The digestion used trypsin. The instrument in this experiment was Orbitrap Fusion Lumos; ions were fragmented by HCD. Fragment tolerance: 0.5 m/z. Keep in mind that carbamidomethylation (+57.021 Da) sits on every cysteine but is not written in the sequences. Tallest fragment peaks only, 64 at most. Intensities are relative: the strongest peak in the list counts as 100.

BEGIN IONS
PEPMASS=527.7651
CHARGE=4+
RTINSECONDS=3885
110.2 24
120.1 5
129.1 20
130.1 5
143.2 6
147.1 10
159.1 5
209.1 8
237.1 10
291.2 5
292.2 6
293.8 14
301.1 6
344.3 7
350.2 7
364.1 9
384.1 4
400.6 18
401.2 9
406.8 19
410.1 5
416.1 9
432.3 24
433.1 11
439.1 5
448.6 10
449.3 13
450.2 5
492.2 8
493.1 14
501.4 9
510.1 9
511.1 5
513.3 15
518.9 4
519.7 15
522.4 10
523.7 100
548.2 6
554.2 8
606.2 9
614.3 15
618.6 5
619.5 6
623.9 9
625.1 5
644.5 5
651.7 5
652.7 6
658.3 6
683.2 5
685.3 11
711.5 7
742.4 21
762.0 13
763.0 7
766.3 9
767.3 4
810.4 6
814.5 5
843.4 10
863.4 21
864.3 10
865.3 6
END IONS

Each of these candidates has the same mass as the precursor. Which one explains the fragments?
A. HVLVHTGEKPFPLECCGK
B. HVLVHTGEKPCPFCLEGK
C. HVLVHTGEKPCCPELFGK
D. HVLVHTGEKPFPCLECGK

D, which is HVLVHTGEKPFPCLECGK. How many b and y ions match? 20 for A, 14 for B, 13 for C and 22 for D.

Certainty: very high, 99%
Peak labels:
120.1: Imm-F
129.1: y1-H2O
147.1: y1
209.1: a2
237.1: b2
293.8: b5++
344.3: b6++
350.2: b3
364.1: y3
416.1: b11+++
432.3: y7++ or b4-NH3
449.3: b4
450.2: b4 iso1
493.1: y4
501.4: b9++
523.7: p-H2O++++
606.2: y5
614.3: b11-H2O++
711.5: y12++
762.0: y13++
766.3: y6
767.3: y6 iso1
863.4: y7
864.3: y7 iso1